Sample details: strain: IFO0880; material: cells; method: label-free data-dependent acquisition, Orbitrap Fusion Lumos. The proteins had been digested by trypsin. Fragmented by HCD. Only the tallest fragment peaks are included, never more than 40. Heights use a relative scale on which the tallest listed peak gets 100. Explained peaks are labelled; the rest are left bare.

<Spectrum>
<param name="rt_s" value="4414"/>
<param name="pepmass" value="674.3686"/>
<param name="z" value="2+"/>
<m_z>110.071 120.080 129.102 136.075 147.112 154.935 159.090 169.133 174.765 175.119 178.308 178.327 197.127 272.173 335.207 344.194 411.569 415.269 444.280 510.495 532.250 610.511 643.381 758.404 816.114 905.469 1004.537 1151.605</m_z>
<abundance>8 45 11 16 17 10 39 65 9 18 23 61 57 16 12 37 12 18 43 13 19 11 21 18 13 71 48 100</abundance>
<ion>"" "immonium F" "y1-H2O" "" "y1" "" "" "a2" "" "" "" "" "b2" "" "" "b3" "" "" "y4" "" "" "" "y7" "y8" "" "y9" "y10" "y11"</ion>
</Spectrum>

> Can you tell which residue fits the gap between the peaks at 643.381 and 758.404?
Gap 115.023: aspartate (D), residue mass 115.027.

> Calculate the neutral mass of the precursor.
First m/z − 1.00728, then × 2: 1346.723 Da.

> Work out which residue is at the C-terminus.
The residue is lysine (K).

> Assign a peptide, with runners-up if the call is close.
PVFVFDGAAPSLK - 99%

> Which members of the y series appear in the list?
y1, y4, y7, y8, y9, y10 and y11.